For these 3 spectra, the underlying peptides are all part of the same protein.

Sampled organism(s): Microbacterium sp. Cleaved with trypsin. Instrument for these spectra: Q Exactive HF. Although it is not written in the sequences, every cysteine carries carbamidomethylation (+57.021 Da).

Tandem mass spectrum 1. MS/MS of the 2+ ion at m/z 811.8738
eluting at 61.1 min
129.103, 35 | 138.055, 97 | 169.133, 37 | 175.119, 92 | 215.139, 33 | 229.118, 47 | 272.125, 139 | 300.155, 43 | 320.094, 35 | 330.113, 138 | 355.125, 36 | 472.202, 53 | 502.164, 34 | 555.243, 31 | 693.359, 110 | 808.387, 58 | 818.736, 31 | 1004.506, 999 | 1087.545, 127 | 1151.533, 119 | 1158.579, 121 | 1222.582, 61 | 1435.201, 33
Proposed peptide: GDVEAM[Oxidation]PVDEEFLR
Estimated confidence: 0.99
Lower-ranked matches: none found
Identified fragments:
175.119  y1
229.118  VE internal
272.125  b3
300.155  VEA internal
472.202  b5
555.243  b6-CH4SO
693.359  y5
808.387  y6
1004.506  y8
1087.545  y9-CH4SO
1151.533  y9
1158.579  y10-CH4SO
1222.582  y10

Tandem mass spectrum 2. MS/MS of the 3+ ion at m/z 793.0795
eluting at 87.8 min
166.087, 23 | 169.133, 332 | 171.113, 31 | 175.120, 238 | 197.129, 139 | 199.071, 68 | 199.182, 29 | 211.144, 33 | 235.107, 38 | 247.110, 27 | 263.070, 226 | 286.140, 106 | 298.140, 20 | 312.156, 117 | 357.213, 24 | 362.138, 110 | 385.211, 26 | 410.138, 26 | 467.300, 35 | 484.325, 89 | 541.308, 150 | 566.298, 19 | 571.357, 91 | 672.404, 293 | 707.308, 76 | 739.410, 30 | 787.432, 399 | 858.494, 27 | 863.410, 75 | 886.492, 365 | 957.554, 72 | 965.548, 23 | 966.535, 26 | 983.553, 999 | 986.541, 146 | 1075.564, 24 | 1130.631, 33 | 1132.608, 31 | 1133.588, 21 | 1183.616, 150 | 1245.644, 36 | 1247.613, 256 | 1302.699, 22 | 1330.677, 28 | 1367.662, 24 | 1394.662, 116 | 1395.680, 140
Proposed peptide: GDLVRPTFVM[Oxidation]DFPVDTSPLVR
Estimated confidence: 0.99
Lower-ranked matches: none found
Identified fragments:
169.133  PV-CO internal
175.120  y1
197.129  PV internal
211.144  PL internal
247.110  VM[Oxidation] internal
263.070  M[Oxidation]D internal
286.140  b3
312.156  PVD internal
357.213  a4
362.138  VM[Oxidation]D internal
385.211  b4
410.138  M[Oxidation]DF internal
467.300  y4-NH3
484.325  y4
541.308  b5
571.357  y5
672.404  y6
707.308  PTFVM[Oxidation]D internal
739.410  b7
787.432  y7
965.548  y9-H2O
966.535  y9-NH3
983.553  y9
1130.631  y10
1183.616  b11-CH4SO
1245.644  y11
1247.613  b11
1330.677  b12-CH4SO

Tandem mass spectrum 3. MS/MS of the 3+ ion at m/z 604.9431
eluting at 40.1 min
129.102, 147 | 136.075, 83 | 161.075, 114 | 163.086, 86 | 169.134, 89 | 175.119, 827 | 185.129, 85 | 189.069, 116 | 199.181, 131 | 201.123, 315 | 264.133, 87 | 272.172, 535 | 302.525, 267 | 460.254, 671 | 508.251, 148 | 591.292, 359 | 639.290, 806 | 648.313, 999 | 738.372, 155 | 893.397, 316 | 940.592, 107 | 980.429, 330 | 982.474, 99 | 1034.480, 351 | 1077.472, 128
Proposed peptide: ALEHGMPPSGGMGMGIDR
Estimated confidence: 0.99
Lower-ranked matches: none found
Identified fragments:
161.075  GM-CO internal
175.119  y1
185.129  b2
189.069  GM internal
460.254  y4
508.251  b5
591.292  y5
639.290  b6
648.313  y6
893.397  y9
980.429  y10
1034.480  b11
1077.472  y11

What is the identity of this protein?
Lysine--tRNA ligase (lysS, A0ACD4B866, Microbacterium maritypicum).

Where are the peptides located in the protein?
GDLVRPTFVMDFPVDTSPLVR (391-411), GDVEAMPVDEEFLR (459-472), ALEHGMPPSGGMGMGIDR (473-490).

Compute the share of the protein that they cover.
Covered residues: 53/510 (10%).